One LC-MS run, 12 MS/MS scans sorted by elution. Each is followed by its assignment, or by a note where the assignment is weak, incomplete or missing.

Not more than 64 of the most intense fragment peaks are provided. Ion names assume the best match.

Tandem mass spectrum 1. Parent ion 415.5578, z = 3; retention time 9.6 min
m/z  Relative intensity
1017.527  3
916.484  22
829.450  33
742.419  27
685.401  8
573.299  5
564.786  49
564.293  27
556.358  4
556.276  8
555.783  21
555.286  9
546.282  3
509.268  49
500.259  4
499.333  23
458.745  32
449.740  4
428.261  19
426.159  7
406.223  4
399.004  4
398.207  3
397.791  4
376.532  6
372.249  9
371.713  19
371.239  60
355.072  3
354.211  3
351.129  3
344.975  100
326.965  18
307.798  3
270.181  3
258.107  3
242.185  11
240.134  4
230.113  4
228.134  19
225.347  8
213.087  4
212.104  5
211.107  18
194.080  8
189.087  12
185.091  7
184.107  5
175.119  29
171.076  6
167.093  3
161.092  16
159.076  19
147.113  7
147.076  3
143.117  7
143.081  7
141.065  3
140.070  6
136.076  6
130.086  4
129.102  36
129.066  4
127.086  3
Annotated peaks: y1 +R (175.119) | y3 +PV (371.239) | y4 +K (499.333) | y5 +E[+57.0215] (685.401) | y6 +G (742.419) | y6^2+ (371.713) | y7 +S (829.450) | y8 +S (916.484) | y8^2+ (458.745) | y9 +T (1017.527) | y9^2+ (509.268) | y10^2+ +Q (573.299) | b2 +VQ (228.134) | y3-NH3 (354.211) | y7-H2O^2+ (406.223) | y8-H2O^2+ (449.740) | y9-H2O^2+ (500.259) | y10-H2O^2+ (564.293) | y10-NH3^2+ (564.786) | b2-NH3 (211.107) | b4-H2O (398.207) | internal-TS-CO (161.092) | internal-TS-H2O (171.076) | internal-TS (189.087) | internal-QT-H2O (212.104) | internal-QT (230.113)
Proposed sequence: VQTSSGE[+57.0215]KPVR
Conf.: moderate, 70%
Could also be: n/a
Precursor neutral mass: 1243.652 Da

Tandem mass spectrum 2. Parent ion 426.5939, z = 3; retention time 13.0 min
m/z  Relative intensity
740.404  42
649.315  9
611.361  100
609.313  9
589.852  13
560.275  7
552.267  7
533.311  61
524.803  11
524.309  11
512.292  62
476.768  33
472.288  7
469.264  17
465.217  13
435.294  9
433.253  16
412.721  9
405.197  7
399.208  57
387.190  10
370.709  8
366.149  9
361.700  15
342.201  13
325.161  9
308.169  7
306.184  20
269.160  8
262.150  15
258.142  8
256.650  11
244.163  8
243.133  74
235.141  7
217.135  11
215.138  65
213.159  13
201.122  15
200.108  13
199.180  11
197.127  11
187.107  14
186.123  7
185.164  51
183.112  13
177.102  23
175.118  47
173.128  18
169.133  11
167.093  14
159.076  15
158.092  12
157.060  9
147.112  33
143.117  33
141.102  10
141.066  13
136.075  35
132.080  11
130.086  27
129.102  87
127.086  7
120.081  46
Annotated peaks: y1 +K (147.112) | y2 +P (244.163) | y7^2+ (433.253) | y8^2+ +S (476.768) | y9^2+ +L (533.311) | y10^2+ +I (589.852) | b2 +VI (213.159) | y1-H2O (129.102) | y1-NH3 (130.086) | y9-H2O^2+ (524.309) | y9-NH3^2+ (524.803) | a2 (185.164)
Proposed sequence: VILSTH[+57.0215]LGRPK
Conf.: moderate, 70%
Could also be: n/a
Precursor neutral mass: 1276.760 Da

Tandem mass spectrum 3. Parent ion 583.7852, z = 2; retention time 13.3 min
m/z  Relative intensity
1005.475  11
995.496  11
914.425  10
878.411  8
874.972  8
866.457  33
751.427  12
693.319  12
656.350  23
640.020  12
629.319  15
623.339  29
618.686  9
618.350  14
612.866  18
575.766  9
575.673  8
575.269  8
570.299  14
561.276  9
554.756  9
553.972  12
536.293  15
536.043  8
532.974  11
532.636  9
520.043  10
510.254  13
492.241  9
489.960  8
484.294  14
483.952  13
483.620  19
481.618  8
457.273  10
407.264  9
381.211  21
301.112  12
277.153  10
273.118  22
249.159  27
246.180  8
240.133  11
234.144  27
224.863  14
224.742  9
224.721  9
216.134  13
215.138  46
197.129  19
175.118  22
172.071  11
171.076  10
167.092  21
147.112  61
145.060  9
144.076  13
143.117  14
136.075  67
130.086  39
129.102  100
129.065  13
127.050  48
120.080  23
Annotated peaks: y1 +K (147.112) | y2 +S (234.144) | y3 +F (381.211) | y4 +E (510.254) | y5 +L (623.339) | y6 +K (751.427) | y7 +D (866.457) | y8 +E (995.496) | b1 +[+57.0215]-N (172.071) | b2 +E (301.112) | y1-H2O (129.102) | y1-NH3 (130.086) | y2-H2O (216.134) | y4-H2O (492.241) | a1 (144.076) | a2 (273.118) | precursor-NH3^2+ (575.269) | Imm-F (120.080) | precursor-NH3^2+ isotope (575.766)
Proposed sequence: [+57.0215]-NEDKLEFSK
Conf.: strong, 90%
Could also be: n/a
Mods: carbamidomethylation on the N-terminus; Precursor neutral mass: 1165.556 Da

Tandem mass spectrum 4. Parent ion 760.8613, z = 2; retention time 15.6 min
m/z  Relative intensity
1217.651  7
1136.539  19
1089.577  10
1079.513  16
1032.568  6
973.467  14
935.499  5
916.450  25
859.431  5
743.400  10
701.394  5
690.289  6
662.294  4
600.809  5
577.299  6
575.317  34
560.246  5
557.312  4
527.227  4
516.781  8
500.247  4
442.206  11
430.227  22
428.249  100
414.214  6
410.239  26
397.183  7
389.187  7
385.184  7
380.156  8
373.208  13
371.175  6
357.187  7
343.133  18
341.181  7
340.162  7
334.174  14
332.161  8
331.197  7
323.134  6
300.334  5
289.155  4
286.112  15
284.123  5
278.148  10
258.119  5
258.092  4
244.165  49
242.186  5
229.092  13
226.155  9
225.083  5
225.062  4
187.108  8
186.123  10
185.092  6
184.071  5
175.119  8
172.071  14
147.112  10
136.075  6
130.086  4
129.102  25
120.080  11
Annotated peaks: y1 +K (147.112) | y3 +PE (373.208) | y7 (859.431) | y8 +G (916.450) | y9 +Y (1079.513) | b2 +[+57.0215]-GN (229.092) | b3 +N (343.133) | b4 +V (442.206) | b6 +YG (662.294) | y1-H2O (129.102) | y1-NH3 (130.086) | internal-PNQ (340.162) | internal-GPNQ (397.183) | Imm-F (120.080) | Imm-Y (136.075)
Proposed sequence: [+57.0215]-GNNVYGPNQFPEK
Conf.: weak, 40%
Could also be: GNNVYGPNQFPE[+57.0215]K (very weak, 20%)
The site of the modification is ambiguous.
Precursor neutral mass: 1519.708 Da

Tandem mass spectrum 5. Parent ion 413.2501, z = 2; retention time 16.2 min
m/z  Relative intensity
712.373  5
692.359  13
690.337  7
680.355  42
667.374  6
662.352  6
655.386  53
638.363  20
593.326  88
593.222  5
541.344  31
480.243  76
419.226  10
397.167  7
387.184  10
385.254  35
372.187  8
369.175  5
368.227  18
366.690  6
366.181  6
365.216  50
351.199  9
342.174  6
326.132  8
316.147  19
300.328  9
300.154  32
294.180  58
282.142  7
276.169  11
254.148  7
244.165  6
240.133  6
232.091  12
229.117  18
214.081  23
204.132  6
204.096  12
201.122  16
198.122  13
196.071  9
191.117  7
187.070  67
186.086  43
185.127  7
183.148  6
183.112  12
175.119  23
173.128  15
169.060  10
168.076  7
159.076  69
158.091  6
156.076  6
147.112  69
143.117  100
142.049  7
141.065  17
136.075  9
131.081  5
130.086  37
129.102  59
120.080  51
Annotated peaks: y1 +R (175.119) | y3 +PL (385.254) | y5 +GV (541.344) | y6 +N (655.386) | b3 +[+57.0215]-ING (342.174) | y1-NH3 (158.091) | y3-NH3 (368.227) | y6-NH3 (638.363) | a1 (143.117) | internal-GVP (254.148)
Proposed sequence: [+57.0215]-INGVPLR
Conf.: strong, 90%
Could also be: n/a
Mods: carbamidomethylation on the N-terminus; Precursor neutral mass: 824.486 Da

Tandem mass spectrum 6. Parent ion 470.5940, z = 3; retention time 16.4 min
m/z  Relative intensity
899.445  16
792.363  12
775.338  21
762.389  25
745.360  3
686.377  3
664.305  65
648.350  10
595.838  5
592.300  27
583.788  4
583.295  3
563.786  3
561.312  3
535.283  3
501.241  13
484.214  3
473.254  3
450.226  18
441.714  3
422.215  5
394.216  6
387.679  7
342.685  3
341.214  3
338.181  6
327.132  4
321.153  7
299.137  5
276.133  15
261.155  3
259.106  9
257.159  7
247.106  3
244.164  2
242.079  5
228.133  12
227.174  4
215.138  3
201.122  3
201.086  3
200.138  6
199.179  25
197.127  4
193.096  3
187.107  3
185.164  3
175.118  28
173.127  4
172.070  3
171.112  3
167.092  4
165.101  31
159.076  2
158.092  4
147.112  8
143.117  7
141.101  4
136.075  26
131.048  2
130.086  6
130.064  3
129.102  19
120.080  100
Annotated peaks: y1 +R (175.118) | y4 +C[+71.0371]IV (561.312) | y5 +S (648.350) | y6 +N (762.389) | y7 +H (899.445) | y7^2+ (450.226) | y9^2+ +GL (535.283) | y10^2+ +G (563.786) | y11^2+ +G (592.300) | b2 +LL (227.174) | b4 +GG (341.214) | y1-NH3 (158.092) | y2-NH3 (257.159) | y6-NH3 (745.360) | y7-NH3^2+ (441.714) | y11-H2O^2+ (583.295) | y11-NH3^2+ (583.788) | a2 (199.179) | internal-GGG (172.070) | internal-LGG (228.133) | internal-GLHN (422.215)
Proposed sequence: LLGGGLHNSC[+71.0371]IVR
Conf.: moderate, 75%
Could also be: n/a
Precursor neutral mass: 1408.760 Da

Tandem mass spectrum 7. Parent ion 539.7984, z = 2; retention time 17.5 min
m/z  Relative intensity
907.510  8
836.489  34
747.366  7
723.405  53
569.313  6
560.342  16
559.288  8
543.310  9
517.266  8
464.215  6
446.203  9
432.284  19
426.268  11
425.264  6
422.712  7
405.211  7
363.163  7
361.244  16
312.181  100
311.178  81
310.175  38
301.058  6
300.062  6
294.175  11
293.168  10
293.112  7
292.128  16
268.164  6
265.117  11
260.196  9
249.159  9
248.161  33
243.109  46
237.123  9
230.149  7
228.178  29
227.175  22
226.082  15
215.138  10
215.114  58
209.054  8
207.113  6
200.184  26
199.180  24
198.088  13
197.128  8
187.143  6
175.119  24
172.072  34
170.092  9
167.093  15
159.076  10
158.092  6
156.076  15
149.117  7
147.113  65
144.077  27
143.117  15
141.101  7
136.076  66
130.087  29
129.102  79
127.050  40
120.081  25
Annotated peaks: y1 +K (147.113) | y2 +I (260.196) | y3 +T (361.244) | y4 +A (432.284) | y5 +Q (560.342) | y6 +Y (723.405) | y7 +L (836.489) | b1 +[+57.0215]-N (172.072) | b2 +A (243.109) | y1-H2O (129.102) | y1-NH3 (130.087) | y5-NH3 (543.310) | b2-NH3 (226.082) | a1 (144.077) | a2 (215.114) | internal-YQA (363.163) | internal-LYQ (405.211) | internal-YQAT (464.215) | Imm-Y (136.076)
Proposed sequence: [+57.0215]-NALYQATIK
Conf.: strong, 85%
Could also be: n/a
Mods: carbamidomethylation on the N-terminus; Taxon: Arabidopsis thaliana; Precursor neutral mass: 1077.582 Da

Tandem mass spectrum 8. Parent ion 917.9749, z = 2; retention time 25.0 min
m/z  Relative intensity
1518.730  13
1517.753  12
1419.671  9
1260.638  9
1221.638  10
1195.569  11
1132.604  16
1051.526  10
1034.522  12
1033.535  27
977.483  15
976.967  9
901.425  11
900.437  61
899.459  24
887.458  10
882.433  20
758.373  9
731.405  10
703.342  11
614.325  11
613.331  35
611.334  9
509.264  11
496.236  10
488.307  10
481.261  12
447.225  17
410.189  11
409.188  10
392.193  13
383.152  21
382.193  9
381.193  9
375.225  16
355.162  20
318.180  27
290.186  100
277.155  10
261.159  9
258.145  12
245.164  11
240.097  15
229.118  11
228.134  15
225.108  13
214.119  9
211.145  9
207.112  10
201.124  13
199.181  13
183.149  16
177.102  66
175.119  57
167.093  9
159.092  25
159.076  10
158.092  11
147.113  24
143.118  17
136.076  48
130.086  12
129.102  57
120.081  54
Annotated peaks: y1 +K (147.113) | y3 +VE (375.225) | y4 +I (488.307) | y6 +GW (731.405) | y9 +TNS (1033.535) | y10 +V (1132.604) | y11 +Q (1260.638) | y13 +EQ (1517.753) | b2 +[+57.0215]-FI (318.180) | b3 +E (447.225) | b5 +QQ (703.342) | y1-H2O (129.102) | y1-NH3 (130.086) | y2-H2O (258.145) | a1 (177.102) | a2 (290.186) | Imm-F (120.081) | Imm-W (159.092)
Proposed sequence: [+57.0215]-FIEQQVTNSGWIVEK
Conf.: moderate, 70%
Could also be: n/a
Precursor neutral mass: 1833.935 Da

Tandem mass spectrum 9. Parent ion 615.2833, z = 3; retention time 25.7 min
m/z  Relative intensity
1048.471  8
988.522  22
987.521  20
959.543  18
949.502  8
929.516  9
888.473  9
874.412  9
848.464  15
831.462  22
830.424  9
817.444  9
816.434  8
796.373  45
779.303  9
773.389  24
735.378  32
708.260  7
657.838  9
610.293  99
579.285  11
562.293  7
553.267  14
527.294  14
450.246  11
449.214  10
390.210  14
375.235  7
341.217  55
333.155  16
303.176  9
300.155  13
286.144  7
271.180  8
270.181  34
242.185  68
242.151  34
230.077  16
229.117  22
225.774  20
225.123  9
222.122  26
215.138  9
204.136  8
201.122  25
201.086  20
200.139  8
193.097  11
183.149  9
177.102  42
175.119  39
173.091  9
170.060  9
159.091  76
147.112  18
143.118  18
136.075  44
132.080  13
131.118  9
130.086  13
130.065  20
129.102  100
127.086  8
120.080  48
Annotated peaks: y1 +R (175.119) | y2 +Q (303.176) | y3 +S (390.210) | y4 +Y (553.267) | y5 +G (610.293) | y6 +W (796.373) | b2 +[+57.0215]-VI (270.181) | b3 +A (341.217) | b4 +W (527.294) | b8 (1048.471) | a1 (129.102) | a2 (242.185) | internal-DN (230.077) | Imm-Y (136.075) | Imm-W (159.091)
Proposed sequence: [+57.0215]-VIAWYDNEWGYSQR
Conf.: moderate, 70%
Could also be: n/a
Precursor neutral mass: 1842.828 Da

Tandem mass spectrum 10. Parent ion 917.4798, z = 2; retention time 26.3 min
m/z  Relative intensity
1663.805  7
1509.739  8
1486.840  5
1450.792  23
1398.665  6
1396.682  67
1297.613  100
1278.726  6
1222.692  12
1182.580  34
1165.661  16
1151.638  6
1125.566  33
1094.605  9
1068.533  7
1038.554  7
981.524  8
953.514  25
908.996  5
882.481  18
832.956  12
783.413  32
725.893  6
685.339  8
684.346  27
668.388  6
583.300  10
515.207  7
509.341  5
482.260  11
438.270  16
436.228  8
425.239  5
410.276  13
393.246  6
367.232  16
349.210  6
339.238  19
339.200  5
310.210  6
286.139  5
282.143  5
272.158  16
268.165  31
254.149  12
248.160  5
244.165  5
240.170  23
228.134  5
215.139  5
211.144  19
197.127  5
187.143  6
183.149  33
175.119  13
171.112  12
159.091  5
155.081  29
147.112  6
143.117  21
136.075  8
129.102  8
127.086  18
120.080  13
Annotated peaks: y1 +R (175.119) | y3 +NF (436.228) | y4 +F (583.300) | y5 +T (684.346) | y6 +V (783.413) | y7 +V (882.481) | y8 +A (953.514) | y9 +D[+57.0215] (1125.566) | y10 +G (1182.580) | y11 +D (1297.613) | y12 +V (1396.682) | b2 +AV (171.112) | b3 +G (228.134) | b5 +PI (438.270) | a2 (143.117) | a5 (410.276) | internal-GP-CO (127.086) | internal-GP (155.081) | internal-PI-CO (183.149) | internal-PI (211.144) | internal-VGP (254.149) | internal-GPI (268.165) | internal-PIV (310.210) | internal-VGPI (367.232) | internal-PIVD (425.239) | internal-PIVDG (482.260) | Imm-F (120.080)
Proposed sequence: AVGPIVDGD[+57.0215]AVVTFNFR
Conf.: weak, 40%
Could also be: AVGPIVD[+57.0215]GDAVVTFNFR (very weak, 30%)
The site of the modification is ambiguous.
Precursor neutral mass: 1832.945 Da

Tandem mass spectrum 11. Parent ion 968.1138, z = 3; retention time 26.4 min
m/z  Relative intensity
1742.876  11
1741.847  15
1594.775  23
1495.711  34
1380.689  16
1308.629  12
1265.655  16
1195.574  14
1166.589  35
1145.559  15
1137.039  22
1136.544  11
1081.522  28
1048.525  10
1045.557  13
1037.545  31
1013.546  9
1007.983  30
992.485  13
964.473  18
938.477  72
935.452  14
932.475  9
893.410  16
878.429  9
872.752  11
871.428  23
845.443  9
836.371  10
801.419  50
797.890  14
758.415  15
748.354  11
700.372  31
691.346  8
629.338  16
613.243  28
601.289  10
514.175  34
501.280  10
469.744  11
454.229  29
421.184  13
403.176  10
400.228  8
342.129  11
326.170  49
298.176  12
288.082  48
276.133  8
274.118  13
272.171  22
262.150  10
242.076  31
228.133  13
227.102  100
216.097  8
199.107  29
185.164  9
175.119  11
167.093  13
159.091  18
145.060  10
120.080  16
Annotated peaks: y1 +R (175.119) | y2 +P (272.171) | y3 +Q (400.228) | y4 +T (501.280) | y5 +Q (629.338) | y6 +A (700.372) | y7 +T (801.419) | y8 +H (938.477) | y8^2+ (469.744) | y9 +V (1037.545) | y10 +E (1166.589) | y11 +V (1265.655) | y12 +D (1380.689) | y13 +D (1495.711) | y13^2+ (748.354) | y14 +V (1594.775) | y14^2+ (797.890) | y15 +F (1741.847) | y15^2+ (871.428) | y16^2+ +W (964.473) | y17^2+ +S (1007.983) | y18^2+ +F (1081.522) | y19^2+ +Q (1145.559) | b2 +[+57.0215]-DD (288.082) | b4 +PE (514.175) | b5 +V (613.243) | y19-H2O^2+ (1136.544) | y19-NH3^2+ (1137.039) | a1 (145.060) | internal-PE-CO (199.107) | internal-PE (227.102) | internal-VQ (228.133) | internal-SW (274.118) | internal-QF (276.133) | internal-PEV (326.170) | internal-DPE (342.129) | internal-FSW-H2O (403.176) | internal-FSW (421.184) | internal-PEVQ (454.229) | Imm-F (120.080) | Imm-W (159.091)
Proposed sequence: [+57.0215]-DDPEVQFSWFVDDVEVHTAQTQPR
Conf.: weak, 55%
Could also be: DD[+57.0215]PEVQFSWFVDDVEVHTAQTQPR (very weak, 10%); D[+57.0215]DPEVQFSWFVDDVEVHTAQTQPR (very weak, 10%)
The site of the modification is ambiguous.
Precursor neutral mass: 2901.320 Da

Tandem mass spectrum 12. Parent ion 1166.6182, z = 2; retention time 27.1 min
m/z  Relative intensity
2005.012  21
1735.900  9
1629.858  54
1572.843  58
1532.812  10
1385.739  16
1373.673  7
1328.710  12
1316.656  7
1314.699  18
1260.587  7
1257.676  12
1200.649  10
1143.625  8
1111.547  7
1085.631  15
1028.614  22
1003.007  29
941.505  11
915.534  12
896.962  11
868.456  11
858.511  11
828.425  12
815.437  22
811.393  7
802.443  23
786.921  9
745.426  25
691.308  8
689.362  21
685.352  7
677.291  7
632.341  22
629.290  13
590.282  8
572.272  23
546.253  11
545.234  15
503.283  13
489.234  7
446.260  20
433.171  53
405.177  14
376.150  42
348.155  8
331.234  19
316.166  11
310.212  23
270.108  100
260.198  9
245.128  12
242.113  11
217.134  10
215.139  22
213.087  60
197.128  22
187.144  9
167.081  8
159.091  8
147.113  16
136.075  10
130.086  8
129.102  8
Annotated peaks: y1 +K (147.113) | y2 +I (260.198) | y3 +A (331.234) | y4 +D[+57.0215] (503.283) | y5 +W (689.362) | y6 +L (802.443) | y7 +I (915.534) | y8 +L (1028.614) | y9 +G (1085.631) | y10 +D (1200.649) | y11 +N (1314.699) | y12 +A (1385.739) | y13 +F (1532.812) | y14 +P (1629.858) | y14^2+ (815.437) | y15^2+ +Y (896.962) | y17 +PD (2005.012) | y17^2+ (1003.007) | b2 +LT (215.139) | y1-H2O (129.102) | y1-NH3 (130.086) | b2-H2O (197.128) | b3-H2O (310.212) | b6-H2O (685.352) | a2 (187.144) | internal-PFA (316.166) | internal-PDY (376.150) | internal-IPDY (489.234) | internal-PFAND (545.234) | internal-PDYPFA (691.308) | Imm-Y (136.075) | Imm-W (159.091)
Proposed sequence: LTIPDYPFANDGLILWD[+57.0215]AIK
Conf.: weak, 55%
Could also be: LTIPDYPFAND[+57.0215]GLILWDAIK (very weak, 15%)
The site of the modification is ambiguous.
Precursor neutral mass: 2331.222 Da

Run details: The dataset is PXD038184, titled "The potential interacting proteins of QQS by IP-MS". The sample was prepared from Arabidopsis thaliana. Conditions of this sample: material: anthers; time: flower stage 12-15; extract: immunoprecipitate. The peptides come from proteins digested with trypsin. Mass spectrometer LTQ, fragmentation HCD.